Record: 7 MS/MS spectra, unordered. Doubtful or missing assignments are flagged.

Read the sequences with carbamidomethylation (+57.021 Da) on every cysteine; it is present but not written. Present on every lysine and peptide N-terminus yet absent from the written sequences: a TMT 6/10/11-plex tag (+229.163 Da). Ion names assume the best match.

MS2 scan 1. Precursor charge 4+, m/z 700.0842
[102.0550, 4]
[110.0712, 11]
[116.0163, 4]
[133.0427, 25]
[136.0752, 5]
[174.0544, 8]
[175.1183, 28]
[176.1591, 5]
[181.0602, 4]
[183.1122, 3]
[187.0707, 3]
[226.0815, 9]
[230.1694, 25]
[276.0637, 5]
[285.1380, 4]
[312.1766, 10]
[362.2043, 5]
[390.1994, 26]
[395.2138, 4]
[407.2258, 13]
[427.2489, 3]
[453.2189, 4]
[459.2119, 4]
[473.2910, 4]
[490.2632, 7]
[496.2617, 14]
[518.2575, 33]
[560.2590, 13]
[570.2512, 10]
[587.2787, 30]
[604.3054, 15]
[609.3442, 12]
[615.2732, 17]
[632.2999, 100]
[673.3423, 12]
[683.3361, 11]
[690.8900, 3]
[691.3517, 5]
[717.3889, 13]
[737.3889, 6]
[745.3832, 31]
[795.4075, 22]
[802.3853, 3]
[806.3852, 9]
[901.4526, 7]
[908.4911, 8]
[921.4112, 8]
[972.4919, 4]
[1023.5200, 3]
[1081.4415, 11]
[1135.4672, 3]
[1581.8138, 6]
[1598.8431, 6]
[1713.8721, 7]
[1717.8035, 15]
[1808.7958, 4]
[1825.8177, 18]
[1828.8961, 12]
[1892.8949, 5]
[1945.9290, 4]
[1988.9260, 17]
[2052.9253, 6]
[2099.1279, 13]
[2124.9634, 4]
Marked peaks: 175.12 is y1+, 312.18 is y2+, 459.21 is y3+, 560.26 is y4+, 673.34 is y5+, 802.39 is y6+, 972.49 is y8+, 1892.89 is y13+, 2052.93 is y14+, 390.20 is b1+, 518.26 is b2+, 632.30 is b3+, 745.38 is b4+, 1135.47 is b7+, 1825.82 is b10+, 2124.96 is b13+, 395.21 is y3-CH4SO+, 496.26 is y4-CH4SO+, 609.34 is y5-CH4SO+, 795.41 is y7-CH4SO+, 908.49 is y8-CH4SO+, 1023.52 is y9-CH4SO+, 1598.84 is y11-CH4SO+, 1713.87 is y12-CH4SO+, 1828.90 is y13-CH4SO+, 1988.93 is y14-CH4SO+, 615.27 is b3-NH3+, 1808.80 is b10-NH3+, 362.20 is a1+, 490.26 is a2+, 604.31 is a3+, 717.39 is a4+, 187.07 is GE internal, 276.06 is CD internal, 473.29 is KD internal, 806.39 is DDW(diox)K internal, 102.06 is imm E, 110.07 is imm H, 133.04 is imm C(cam), 230.17 is whole tag
Putative IDs: {"CQNICDDW(diox)KDLGELTM(ox)HR": "good, 85%"}
Error: +1.5 ppm
Bond coverage: 13 of 17

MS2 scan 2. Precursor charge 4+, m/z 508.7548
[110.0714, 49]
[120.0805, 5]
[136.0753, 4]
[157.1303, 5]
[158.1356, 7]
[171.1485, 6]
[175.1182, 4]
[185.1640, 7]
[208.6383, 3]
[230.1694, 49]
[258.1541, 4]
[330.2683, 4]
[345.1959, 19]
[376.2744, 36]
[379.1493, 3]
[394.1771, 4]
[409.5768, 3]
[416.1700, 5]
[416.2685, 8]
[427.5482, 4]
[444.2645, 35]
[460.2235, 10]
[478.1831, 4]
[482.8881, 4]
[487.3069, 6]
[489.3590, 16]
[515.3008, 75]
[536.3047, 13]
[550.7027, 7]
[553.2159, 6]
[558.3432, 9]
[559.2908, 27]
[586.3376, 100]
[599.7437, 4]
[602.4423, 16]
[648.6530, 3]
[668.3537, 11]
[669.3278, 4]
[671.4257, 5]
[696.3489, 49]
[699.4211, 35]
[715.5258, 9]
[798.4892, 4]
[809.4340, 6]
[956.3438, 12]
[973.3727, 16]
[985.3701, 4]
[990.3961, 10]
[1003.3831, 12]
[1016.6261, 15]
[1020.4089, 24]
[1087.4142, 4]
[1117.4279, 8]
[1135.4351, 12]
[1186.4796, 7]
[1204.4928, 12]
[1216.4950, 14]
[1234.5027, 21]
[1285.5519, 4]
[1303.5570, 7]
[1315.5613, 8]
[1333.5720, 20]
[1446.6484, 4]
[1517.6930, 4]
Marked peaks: 376.27 is y1+, 536.30 is y2+, 1135.44 is y8+, 1234.50 is y9+, 1333.57 is y10+, 1517.69 is y12+, 345.20 is b1+, 444.26 is b2+, 515.30 is b3+, 586.34 is b4+, 699.42 is b5+, 798.49 is b6+, 1117.43 is y8-H2O+, 1216.50 is y9-H2O+, 1315.56 is y10-H2O+, 416.27 is a2+, 487.31 is a3+, 558.34 is a4+, 671.43 is a5+, 230.17 is whole tag
Putative IDs: {"DVAALVVDNGSGMCK with a potassium ion in place of a proton (+37.956 Da) (unlocalised)": "good, 90%"}

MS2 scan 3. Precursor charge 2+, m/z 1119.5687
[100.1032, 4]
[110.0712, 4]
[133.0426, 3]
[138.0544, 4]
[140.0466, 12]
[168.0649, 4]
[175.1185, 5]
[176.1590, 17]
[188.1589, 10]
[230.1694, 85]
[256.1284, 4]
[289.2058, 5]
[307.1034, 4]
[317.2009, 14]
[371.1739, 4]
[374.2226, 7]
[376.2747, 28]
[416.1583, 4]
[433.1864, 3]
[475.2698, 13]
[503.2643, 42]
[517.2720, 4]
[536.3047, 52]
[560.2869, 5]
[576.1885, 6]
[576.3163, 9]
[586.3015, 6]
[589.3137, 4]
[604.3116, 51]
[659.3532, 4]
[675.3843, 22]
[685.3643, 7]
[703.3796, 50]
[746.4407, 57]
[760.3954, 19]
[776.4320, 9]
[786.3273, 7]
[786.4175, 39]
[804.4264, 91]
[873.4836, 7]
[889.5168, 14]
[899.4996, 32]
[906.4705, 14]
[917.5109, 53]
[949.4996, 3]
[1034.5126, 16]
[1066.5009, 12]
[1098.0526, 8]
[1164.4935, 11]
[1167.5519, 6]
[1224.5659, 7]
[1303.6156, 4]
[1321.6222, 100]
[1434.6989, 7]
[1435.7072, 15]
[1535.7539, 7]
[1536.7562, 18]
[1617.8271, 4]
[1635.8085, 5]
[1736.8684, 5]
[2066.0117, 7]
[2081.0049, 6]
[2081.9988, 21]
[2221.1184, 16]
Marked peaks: 376.27 is y1+, 536.30 is y2+, 746.44 is y4+, 906.47 is y5+, 1066.50 is y6+, 1167.55 is y7+, 1224.57 is y8+, 1321.62 is y9+, 1434.70 is y10+, 1535.75 is y11+, 317.20 is b1+, 374.22 is b2+, 503.26 is b3+, 604.31 is b4+, 703.38 is b5+, 804.43 is b6+, 917.51 is b7+, 1303.62 is y9-H2O+, 586.30 is b4-H2O+, 685.36 is b5-H2O+, 786.42 is b6-H2O+, 899.50 is b7-H2O+, 289.21 is a1+, 475.27 is a3+, 576.32 is a4+, 675.38 is a5+, 776.43 is a6+, 889.52 is a7+, 256.13 is PGT internal, 371.17 is CPI internal, 416.16 is PGTC internal, 576.19 is PGTCC internal, 133.04 is imm C(cam), 230.17 is whole tag
Putative IDs: {"SGETVTLPGTCCPICK": "firm, 99%"}
Error: -1.4 ppm
Bond coverage: 14 of 15
Organism: Nematostella vectensis
Specificity: one end was not made by the enzyme

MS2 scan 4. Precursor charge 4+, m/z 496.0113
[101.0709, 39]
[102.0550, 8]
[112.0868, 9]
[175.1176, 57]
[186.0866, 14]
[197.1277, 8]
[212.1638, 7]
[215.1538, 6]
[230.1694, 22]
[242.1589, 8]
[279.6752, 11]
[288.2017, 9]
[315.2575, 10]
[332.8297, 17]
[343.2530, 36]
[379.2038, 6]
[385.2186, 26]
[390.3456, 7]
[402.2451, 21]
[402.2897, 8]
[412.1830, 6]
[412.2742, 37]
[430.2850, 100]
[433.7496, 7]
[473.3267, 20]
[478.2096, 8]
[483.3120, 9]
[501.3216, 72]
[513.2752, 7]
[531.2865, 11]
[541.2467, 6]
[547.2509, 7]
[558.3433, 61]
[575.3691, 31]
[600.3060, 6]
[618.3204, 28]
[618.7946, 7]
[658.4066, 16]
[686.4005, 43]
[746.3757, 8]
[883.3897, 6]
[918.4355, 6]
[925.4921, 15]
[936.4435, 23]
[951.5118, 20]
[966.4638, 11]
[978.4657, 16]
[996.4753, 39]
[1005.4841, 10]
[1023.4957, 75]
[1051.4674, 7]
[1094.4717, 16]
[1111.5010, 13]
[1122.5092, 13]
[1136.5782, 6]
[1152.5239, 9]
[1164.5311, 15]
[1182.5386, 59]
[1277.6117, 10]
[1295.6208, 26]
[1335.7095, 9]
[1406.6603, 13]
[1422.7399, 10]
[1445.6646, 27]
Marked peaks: 175.12 is y1+, 288.20 is y2+, 402.25 is y3+, 531.29 is y4+, 618.32 is y5+, 746.38 is y6+, 1111.50 is y9+, 1182.54 is y10+, 1295.62 is y11+, 343.25 is b1+, 430.29 is b2+, 501.32 is b3+, 558.34 is b4+, 686.40 is b5+, 1023.50 is b8+, 1136.58 is b9+, 385.22 is y3-NH3+, 513.28 is y4-H2O+, 600.31 is y5-H2O+, 1094.47 is y9-NH3+, 547.25 is y9-H2O++, 1164.53 is y10-H2O+, 1277.61 is y11-H2O+, 1406.66 is y12-NH3+, 412.27 is b2-H2O+, 483.31 is b3-H2O+, 1005.48 is b8-H2O+, 315.26 is a1+, 402.29 is a2+, 473.33 is a3+, 658.41 is a5+, 186.09 is GQ internal, 101.07 is imm Q, 102.06 is imm E, 112.09 is imm R-NH3, 230.17 is whole tag
Putative IDs: {"LSAGQLADIVQSENLR + a calcium ion in place of two protons (+37.947 Da) (site open)": "good, 90%"}
Organism: Nematostella vectensis

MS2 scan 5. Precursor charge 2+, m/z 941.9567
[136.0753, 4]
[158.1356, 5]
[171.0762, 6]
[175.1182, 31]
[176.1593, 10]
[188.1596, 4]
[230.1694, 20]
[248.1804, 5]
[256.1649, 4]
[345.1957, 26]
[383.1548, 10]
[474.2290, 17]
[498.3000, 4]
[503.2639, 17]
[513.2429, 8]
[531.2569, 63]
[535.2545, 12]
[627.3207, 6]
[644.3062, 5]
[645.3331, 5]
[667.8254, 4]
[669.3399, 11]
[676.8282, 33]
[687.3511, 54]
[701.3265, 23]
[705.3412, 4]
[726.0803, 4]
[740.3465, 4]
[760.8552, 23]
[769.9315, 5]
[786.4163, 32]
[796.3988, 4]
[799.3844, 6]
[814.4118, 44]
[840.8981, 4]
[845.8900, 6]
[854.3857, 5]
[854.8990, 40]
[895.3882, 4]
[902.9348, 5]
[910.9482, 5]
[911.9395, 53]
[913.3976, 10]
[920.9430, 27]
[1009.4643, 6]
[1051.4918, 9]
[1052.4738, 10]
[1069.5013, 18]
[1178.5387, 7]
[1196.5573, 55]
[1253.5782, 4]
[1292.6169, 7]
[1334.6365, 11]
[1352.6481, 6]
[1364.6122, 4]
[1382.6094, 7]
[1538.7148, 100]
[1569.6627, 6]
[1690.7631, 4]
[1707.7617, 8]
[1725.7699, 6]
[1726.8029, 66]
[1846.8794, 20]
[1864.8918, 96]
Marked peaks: 175.12 is y1+, 474.23 is y4+, 687.35 is y6+, 1069.50 is y10+, 535.25 is y10++, 1352.65 is y13+, 676.83 is y13++, 1538.71 is y15+, 345.20 is b1+, 531.26 is b3+, 644.31 is b4+, 701.33 is b5+, 814.41 is b6+, 1196.56 is b10+, 1253.58 is b11+, 705.34 is b12++, 854.90 is b15++, 669.34 is y6-H2O+, 1051.49 is y10-H2O+, 1052.47 is y10-NH3+, 1334.64 is y13-H2O+, 667.83 is y13-H2O++, 760.86 is y15-H2O++, 796.40 is b6-H2O+, 1178.54 is b10-H2O+, 845.89 is b15-H2O++, 503.26 is a3+, 786.42 is a6+, 171.08 is P(ox)G internal, 383.15 is P(ox)GPD internal, 230.17 is whole tag
Putative IDs: {"DGEP(ox)GIP(ox)GPDGRP(ox)GER": "fair, 70%"}

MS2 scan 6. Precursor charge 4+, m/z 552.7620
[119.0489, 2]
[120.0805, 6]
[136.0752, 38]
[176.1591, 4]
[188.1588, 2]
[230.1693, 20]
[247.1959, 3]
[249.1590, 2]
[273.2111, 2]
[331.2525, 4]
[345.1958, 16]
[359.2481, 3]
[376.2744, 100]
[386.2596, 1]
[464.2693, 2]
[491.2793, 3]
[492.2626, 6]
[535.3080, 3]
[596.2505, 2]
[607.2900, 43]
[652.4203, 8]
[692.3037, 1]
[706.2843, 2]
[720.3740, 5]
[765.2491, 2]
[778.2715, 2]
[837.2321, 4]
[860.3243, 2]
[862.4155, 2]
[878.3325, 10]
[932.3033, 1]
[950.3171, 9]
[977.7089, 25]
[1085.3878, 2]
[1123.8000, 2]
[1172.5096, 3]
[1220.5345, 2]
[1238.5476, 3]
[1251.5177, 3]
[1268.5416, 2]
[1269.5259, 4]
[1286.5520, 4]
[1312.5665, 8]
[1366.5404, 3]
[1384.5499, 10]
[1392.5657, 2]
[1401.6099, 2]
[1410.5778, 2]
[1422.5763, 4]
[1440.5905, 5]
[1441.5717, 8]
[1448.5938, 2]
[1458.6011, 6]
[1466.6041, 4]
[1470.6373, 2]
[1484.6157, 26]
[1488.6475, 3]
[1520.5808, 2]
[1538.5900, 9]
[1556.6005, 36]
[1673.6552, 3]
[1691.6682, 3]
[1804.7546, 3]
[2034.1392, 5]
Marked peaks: 376.27 is y1+, 652.42 is y3+, 1238.55 is y8+, 1401.61 is y9+, 1488.65 is y10+, 345.20 is b1+, 492.26 is b2+, 607.29 is b3+, 720.37 is b4+, 1384.55 is b9+, 1441.57 is b10+, 1556.60 is b11+, 359.25 is y1-NH3+, 1220.53 is y8-H2O+, 692.30 is y9-H2O++, 1470.64 is y10-H2O+, 1366.54 is b9-H2O+, 1538.59 is b11-H2O+, 464.27 is a2+, 120.08 is imm F, 136.08 is imm Y, 230.17 is whole tag
Putative IDs: {"DFDLSYFNDGDYIK with a calcium ion in place of two protons (+37.947 Da) (unlocalised)": "good, 90%"}
Organism: Nematostella vectensis

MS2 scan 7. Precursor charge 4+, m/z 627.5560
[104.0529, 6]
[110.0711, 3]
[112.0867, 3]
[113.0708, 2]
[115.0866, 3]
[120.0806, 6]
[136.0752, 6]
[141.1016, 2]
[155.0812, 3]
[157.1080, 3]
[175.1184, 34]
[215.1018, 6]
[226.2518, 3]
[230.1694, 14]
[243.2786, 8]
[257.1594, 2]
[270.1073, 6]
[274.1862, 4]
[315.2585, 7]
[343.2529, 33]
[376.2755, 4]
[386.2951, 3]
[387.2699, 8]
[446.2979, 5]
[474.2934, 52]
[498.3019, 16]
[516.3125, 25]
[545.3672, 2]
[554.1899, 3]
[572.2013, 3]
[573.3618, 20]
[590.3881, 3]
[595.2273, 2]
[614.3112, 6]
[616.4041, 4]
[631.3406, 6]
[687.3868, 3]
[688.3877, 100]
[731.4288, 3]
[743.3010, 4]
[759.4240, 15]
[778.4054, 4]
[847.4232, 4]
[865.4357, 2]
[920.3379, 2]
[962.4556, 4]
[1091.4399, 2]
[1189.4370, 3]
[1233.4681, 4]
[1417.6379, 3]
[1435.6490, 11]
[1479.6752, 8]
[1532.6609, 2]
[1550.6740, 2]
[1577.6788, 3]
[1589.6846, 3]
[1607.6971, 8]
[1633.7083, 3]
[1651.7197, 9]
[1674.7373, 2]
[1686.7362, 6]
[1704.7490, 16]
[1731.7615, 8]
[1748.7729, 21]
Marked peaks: none
Putative IDs: not identified

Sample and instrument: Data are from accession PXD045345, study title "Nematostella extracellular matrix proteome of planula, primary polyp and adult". The sample was sourced from Nematostella vectensis. Proteolysis was carried out with trypsin. Acquisition instrument: Q Exactive.